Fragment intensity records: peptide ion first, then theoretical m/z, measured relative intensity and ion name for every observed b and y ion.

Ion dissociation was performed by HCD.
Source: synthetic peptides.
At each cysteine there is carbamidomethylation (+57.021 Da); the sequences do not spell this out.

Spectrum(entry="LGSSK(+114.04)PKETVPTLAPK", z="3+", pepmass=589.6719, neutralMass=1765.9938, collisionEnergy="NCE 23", msms=[
    (147.113,2,"y1"),
    (171.113,13,"b2"),
    (244.166,9,"y2"),
    (258.145,3,"b3"),
    (313.697,16,"y6²⁺"),
    (315.203,2,"y3"),
    (471.256,3,"b8²⁺"),
    (521.780,4,"b9²⁺"),
    (529.334,1,"y5"),
    (571.314,25,"b10²⁺"),
    (587.315,10,"b5"),
    (590.850,15,"y11²⁺"),
    (626.387,45,"y6"),
    (711.919,5,"y12²⁺"),
    (725.456,3,"y7"),
    (755.435,10,"y13²⁺"),
    (762.425,4,"b14²⁺"),
    (798.951,53,"y14²⁺"),
    (812.462,2,"b7"),
    (826.503,4,"y8"),
    (827.462,100,"y15²⁺"),
    (955.546,2,"y9"),
    (1141.621,7,"b10"),
    (1180.694,1,"y11")
])

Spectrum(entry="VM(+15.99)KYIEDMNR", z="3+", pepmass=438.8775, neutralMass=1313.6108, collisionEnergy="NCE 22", msms=[
    (175.119,4,"y1"),
    (247.111,4,"b2"),
    (268.118,4,"y4²⁺"),
    (289.162,13,"y2"),
    (326.180,4,"b5²⁺"),
    (375.206,2,"b3"),
    (390.702,11,"b6²⁺"),
    (420.202,24,"y3"),
    (448.215,13,"b7²⁺"),
    (534.761,40,"y8²⁺"),
    (535.229,62,"y4"),
    (538.269,9,"b4"),
    (608.278,100,"y9²⁺"),
    (651.353,7,"b5"),
    (664.272,44,"y5"),
    (777.356,7,"y6"),
    (940.419,7,"y7")
])

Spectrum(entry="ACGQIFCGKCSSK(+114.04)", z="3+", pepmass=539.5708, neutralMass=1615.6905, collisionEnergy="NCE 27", msms=[
    (232.075,87,"b2"),
    (261.156,39,"y1"),
    (289.096,9,"b3"),
    (348.188,18,"y2"),
    (362.176,3,"y5²⁺"),
    (390.687,4,"y6²⁺"),
    (417.155,21,"b4"),
    (435.220,8,"y3"),
    (470.702,18,"y7²⁺"),
    (530.239,25,"b5"),
    (544.237,39,"y8²⁺"),
    (595.250,10,"y4"),
    (600.779,29,"y9²⁺"),
    (664.808,75,"y10²⁺"),
    (677.308,7,"b6"),
    (693.319,100,"y11²⁺"),
    (723.345,17,"y5"),
    (773.334,19,"y12²⁺"),
    (780.367,42,"y6"),
    (837.338,3,"b7"),
    (940.398,49,"y7"),
    (1087.466,43,"y8"),
    (1200.550,12,"y9")
])

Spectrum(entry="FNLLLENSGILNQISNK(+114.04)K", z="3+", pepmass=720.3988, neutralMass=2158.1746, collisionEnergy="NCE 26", msms=[
    (147.113,5,"y1"),
    (262.119,78,"b2"),
    (375.203,52,"b3"),
    (389.251,6,"y2"),
    (416.238,2,"y6²⁺"),
    (473.259,5,"y7²⁺"),
    (488.287,17,"b4"),
    (503.294,7,"y3"),
    (529.801,8,"y8²⁺"),
    (590.326,48,"y4"),
    (601.371,6,"b5"),
    (614.854,3,"y10²⁺"),
    (658.370,5,"y11²⁺"),
    (703.410,28,"y5"),
    (715.392,24,"y12²⁺"),
    (730.413,4,"b6"),
    (779.913,42,"y13²⁺"),
    (831.468,14,"y6"),
    (836.455,100,"y14²⁺"),
    (844.456,2,"b7"),
    (892.997,64,"y15²⁺"),
    (931.488,2,"b8"),
    (945.511,26,"y7"),
    (949.539,40,"y16²⁺"),
    (988.510,6,"b9"),
    (1006.560,9,"y17²⁺"),
    (1007.042,9,"b17²⁺"),
    (1058.595,19,"y8"),
    (1101.594,10,"b10"),
    (1171.679,2,"y9"),
    (1214.678,4,"b11"),
    (1228.701,5,"y10"),
    (1315.733,3,"y11"),
    (1328.721,1,"b12"),
    (1429.776,2,"y12")
])

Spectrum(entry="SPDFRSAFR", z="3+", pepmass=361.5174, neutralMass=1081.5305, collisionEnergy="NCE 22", msms=[
    (185.092,7,"b2"),
    (300.119,3,"b3"),
    (392.217,69,"y6²⁺"),
    (393.224,7,"y3"),
    (449.730,100,"y7²⁺"),
    (454.717,2,"b8²⁺"),
    (480.257,2,"y4"),
    (498.257,78,"y8²⁺")
])

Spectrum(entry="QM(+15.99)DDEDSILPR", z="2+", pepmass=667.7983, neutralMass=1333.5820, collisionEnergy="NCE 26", msms=[
    (175.119,8,"y1"),
    (272.172,100,"y2"),
    (276.101,10,"b2"),
    (385.256,63,"y3"),
    (498.340,10,"y4"),
    (585.372,33,"y5"),
    (700.399,37,"y6"),
    (750.225,1,"b6"),
    (829.441,18,"y7"),
    (944.468,13,"y8"),
    (950.341,2,"b8"),
    (1059.495,37,"y9"),
    (1206.531,2,"y10")
])

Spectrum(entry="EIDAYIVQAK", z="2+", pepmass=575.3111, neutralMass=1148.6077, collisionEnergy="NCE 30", msms=[
    (147.113,9,"y1"),
    (218.150,16,"y2"),
    (243.134,16,"b2"),
    (346.208,30,"y3"),
    (358.161,8,"b3"),
    (361.216,5,"y6²⁺"),
    (429.198,5,"b4"),
    (445.277,72,"y4"),
    (558.361,76,"y5"),
    (592.261,3,"b5"),
    (721.424,78,"y6"),
    (792.461,33,"y7"),
    (907.488,100,"y8"),
    (1020.572,2,"y9")
])

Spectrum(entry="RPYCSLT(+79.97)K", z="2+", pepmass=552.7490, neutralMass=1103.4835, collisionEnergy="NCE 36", msms=[
    (147.113,48,"y1"),
    (254.161,19,"b2"),
    (289.131,6,"b4²⁺"),
    (417.224,17,"b3"),
    (577.255,30,"b4"),
    (664.287,100,"b5"),
    (777.371,67,"b6")
])

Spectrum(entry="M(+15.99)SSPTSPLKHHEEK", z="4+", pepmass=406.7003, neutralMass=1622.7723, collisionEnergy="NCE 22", msms=[
    (147.113,3,"y1"),
    (235.075,12,"b2"),
    (271.632,12,"y4²⁺"),
    (276.155,5,"y2"),
    (322.107,5,"b3"),
    (339.854,47,"y8³⁺"),
    (368.865,14,"y9³⁺"),
    (402.547,7,"y10³⁺"),
    (404.209,6,"y6²⁺"),
    (405.198,2,"y3"),
    (407.201,68,"b11³⁺"),
    (419.159,2,"b4"),
    (434.898,73,"y11³⁺"),
    (460.751,9,"y7²⁺"),
    (463.909,19,"y12³⁺"),
    (492.920,3,"y13³⁺"),
    (509.277,100,"y8²⁺"),
    (520.207,5,"b5"),
    (541.769,1,"b10²⁺"),
    (542.257,3,"y4"),
    (552.793,34,"y9²⁺"),
    (603.317,9,"y10²⁺"),
    (651.844,16,"y11²⁺"),
    (679.316,5,"y5"),
    (807.411,3,"y6")
])

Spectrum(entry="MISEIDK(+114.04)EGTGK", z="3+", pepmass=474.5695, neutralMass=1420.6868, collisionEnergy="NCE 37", msms=[
    (147.113,29,"y1"),
    (204.134,59,"y2"),
    (245.132,31,"b2"),
    (305.182,27,"y3"),
    (332.164,7,"b3"),
    (362.203,97,"y4"),
    (367.196,5,"y6²⁺"),
    (424.709,5,"y7²⁺"),
    (461.206,5,"b4"),
    (481.251,9,"y8²⁺"),
    (491.246,93,"y5"),
    (733.384,50,"y6"),
    (848.411,100,"y7"),
    (961.495,47,"y8"),
    (1090.537,7,"y9"),
    (1177.570,16,"y10")
])

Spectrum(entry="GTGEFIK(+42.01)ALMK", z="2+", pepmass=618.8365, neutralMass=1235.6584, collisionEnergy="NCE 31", msms=[
    (147.113,20,"y1"),
    (159.076,30,"b2"),
    (216.098,3,"b3"),
    (278.153,30,"y2"),
    (345.140,14,"b4"),
    (373.236,9,"y6²⁺"),
    (391.237,17,"y3"),
    (446.770,19,"y7²⁺"),
    (462.274,40,"y4"),
    (492.209,5,"b5"),
    (605.293,3,"b6"),
    (632.380,100,"y5"),
    (745.464,82,"y6"),
    (846.436,2,"b8"),
    (892.532,97,"y7"),
    (959.520,1,"b9"),
    (1021.575,12,"y8"),
    (1078.597,41,"y9")
])

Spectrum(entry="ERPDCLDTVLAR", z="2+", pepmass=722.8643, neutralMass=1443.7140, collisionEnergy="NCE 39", msms=[
    (175.119,100,"y1"),
    (246.156,11,"y2"),
    (286.151,43,"b2"),
    (359.240,17,"y3"),
    (443.690,6,"b7²⁺"),
    (458.309,10,"y4"),
    (494.214,7,"b8²⁺"),
    (498.231,58,"b4"),
    (559.356,84,"y5"),
    (580.292,11,"y10²⁺"),
    (674.383,25,"y6"),
    (771.345,9,"b6"),
    (787.467,15,"y7"),
    (886.372,51,"b7"),
    (947.498,69,"y8"),
    (987.420,26,"b8"),
    (1062.525,23,"y9"),
    (1086.488,17,"b9"),
    (1159.578,65,"y10"),
    (1199.573,8,"b10")
])

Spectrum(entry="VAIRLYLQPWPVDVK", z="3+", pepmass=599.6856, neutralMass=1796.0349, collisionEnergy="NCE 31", msms=[
    (147.113,5,"y1"),
    (171.113,8,"b2"),
    (246.181,24,"y2"),
    (279.168,3,"y5²⁺"),
    (358.726,8,"b6²⁺"),
    (361.208,7,"y3"),
    (415.268,6,"b7²⁺"),
    (420.734,18,"y7²⁺"),
    (440.298,4,"b4"),
    (460.277,2,"y4"),
    (479.298,5,"b8²⁺"),
    (527.824,3,"b9²⁺"),
    (553.382,7,"b5"),
    (557.329,100,"y5"),
    (620.864,4,"b10²⁺"),
    (716.445,40,"b6"),
    (743.409,12,"y6"),
    (813.972,6,"y13²⁺"),
    (829.529,56,"b7"),
    (840.461,85,"y7"),
    (849.490,4,"y14²⁺"),
    (957.588,56,"b8"),
    (1240.720,2,"b10")
])

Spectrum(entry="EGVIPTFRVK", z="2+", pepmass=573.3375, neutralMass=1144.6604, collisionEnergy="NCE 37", msms=[
    (147.113,2,"y1"),
    (187.071,29,"b2"),
    (286.140,30,"b3"),
    (374.229,13,"y6²⁺"),
    (402.282,1,"y3"),
    (549.351,4,"y4"),
    (650.398,8,"y5"),
    (747.451,100,"y6"),
    (860.535,9,"y7")
])